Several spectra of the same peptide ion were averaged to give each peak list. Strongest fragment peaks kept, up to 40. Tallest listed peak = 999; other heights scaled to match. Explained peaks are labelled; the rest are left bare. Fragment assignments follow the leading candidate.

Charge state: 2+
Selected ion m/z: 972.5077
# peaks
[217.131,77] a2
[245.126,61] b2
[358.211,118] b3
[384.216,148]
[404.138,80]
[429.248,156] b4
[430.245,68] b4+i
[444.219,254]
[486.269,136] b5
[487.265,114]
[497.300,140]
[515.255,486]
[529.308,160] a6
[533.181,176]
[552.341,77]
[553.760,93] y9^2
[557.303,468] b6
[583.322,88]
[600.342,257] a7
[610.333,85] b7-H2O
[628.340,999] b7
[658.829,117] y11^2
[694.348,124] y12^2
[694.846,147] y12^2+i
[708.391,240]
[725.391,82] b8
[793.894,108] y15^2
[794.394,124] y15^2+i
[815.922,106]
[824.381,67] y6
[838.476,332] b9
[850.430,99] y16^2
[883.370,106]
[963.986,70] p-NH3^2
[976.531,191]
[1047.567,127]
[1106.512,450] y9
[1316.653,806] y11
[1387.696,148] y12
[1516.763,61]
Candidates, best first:
* LMIAGAAPLPGQIEEFMR (99%)
Calculated mass: 1943.0009 Da | Intensity explained: 69%

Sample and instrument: The sample was sourced from Zea mays. Fragmentation method: CID.